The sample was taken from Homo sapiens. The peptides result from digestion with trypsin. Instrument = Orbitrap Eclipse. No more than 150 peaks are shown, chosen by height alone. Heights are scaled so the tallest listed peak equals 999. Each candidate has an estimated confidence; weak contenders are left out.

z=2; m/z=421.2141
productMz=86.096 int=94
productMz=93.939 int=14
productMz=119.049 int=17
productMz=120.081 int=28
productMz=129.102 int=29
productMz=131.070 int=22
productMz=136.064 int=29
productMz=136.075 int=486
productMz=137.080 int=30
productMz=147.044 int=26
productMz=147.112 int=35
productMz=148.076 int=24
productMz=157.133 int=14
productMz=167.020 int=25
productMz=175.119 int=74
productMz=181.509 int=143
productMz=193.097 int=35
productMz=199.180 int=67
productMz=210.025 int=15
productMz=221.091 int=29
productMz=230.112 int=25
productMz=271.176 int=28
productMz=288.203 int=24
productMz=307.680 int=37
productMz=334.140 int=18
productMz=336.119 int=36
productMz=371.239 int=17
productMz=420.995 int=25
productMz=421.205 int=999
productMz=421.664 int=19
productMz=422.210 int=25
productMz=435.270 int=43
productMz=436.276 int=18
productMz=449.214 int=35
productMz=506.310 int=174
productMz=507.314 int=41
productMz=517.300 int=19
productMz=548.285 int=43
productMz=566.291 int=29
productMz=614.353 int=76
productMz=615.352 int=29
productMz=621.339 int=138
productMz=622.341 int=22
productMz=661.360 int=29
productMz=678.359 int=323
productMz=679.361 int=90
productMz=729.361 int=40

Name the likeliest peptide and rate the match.
YGDAFIR
Confidence: 99%
Next best: -

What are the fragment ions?
mz,ion
175.119,y1
288.203,y2
435.270,y3
506.310,y4
621.339,y5
678.359,y6
221.091,b2
336.119,b3
271.176,y2-17
193.097,a2
334.140,internal DAF
86.096,imm L/I
120.081,imm F
136.075,imm Y
137.080,imm Y iso1
436.276,y3 iso1
507.314,y4 iso1
622.341,y5 iso1
679.361,y6 iso1

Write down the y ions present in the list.
y1, y2, y3, y4, y5 and y6.